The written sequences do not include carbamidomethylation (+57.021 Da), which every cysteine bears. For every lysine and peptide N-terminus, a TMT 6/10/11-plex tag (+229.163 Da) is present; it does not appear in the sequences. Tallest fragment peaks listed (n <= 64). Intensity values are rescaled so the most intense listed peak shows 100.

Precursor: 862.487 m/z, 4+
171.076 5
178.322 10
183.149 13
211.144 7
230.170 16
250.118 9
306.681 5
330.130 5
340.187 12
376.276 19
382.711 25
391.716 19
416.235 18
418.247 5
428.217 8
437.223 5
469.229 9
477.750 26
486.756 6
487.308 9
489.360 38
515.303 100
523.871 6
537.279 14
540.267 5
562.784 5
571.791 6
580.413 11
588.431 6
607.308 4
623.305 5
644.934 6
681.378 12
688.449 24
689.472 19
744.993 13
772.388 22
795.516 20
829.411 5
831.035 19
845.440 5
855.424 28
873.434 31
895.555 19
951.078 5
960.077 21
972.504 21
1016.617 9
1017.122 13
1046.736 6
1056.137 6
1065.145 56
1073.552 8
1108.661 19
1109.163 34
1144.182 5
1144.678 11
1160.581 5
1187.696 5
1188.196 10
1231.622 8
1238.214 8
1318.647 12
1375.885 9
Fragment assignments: internal PL-CO at 183.149, internal PL at 211.144, intact tag at 230.170, internal EEA at 330.130, internal PLE at 340.187, y1 at 376.276, b2 at 416.235, internal PLEE at 469.229, a3 at 487.308, y2 at 489.360, b3 at 515.303, y5^2+ at 523.871, internal PLEEA at 540.267, y6^2+ at 580.413, y3 at 588.431, y7^2+ at 644.934, y8^2+ at 688.449, y4 at 689.472, y9^2+ at 744.993, b5 at 772.388, y10^2+ at 795.516, y11^2+ at 831.035, a6 at 845.440, b6-H2O at 855.424, b6 at 873.434, y12^2+ at 895.555, y13-H2O^2+ at 951.078, y13^2+ at 960.077, b7 at 972.504, y14^2+ at 1016.617, y14^2+ 13C at 1017.122, y5 at 1046.736, y15-H2O^2+ at 1056.137, y15^2+ at 1065.145, b8 at 1073.552, y16^2+ at 1108.661, y16^2+ 13C at 1109.163, y17^2+ at 1144.182, y17^2+ 13C at 1144.678, b9 at 1160.581, y18^2+ at 1187.696, y18^2+ 13C at 1188.196, b10 at 1231.622, y19^2+ at 1238.214, b11 at 1318.647, y8 at 1375.885
Best match: GEVPCTVTSASPLEEATLSELKTVLK
Probability: 99%
Modifications: only the fixed ones
Formula: C143[13C]12H263N32[15N]3O49S
Matched intensity: 81%
Bond coverage: 23 of 25
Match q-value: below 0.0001
Source protein: ATP synthase peripheral stalk subunit OSCP, mitochondrial (ATP5PO, P48047)
Organism: Homo sapiens
Observed mass: 3445.919 Da
Order not shown by the fragments: G1-E2, P4-C5

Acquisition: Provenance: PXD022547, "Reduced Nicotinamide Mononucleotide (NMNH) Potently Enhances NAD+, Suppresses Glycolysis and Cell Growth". The material is from Homo sapiens. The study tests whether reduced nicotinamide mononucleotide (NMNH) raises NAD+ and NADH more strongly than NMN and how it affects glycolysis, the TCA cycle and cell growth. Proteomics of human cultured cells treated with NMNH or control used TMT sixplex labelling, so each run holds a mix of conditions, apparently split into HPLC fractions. Recorded for this sample: material: cultured cells. The protease used was trypsin. Fragmentation: HCD; instrument: Orbitrap Fusion Lumos.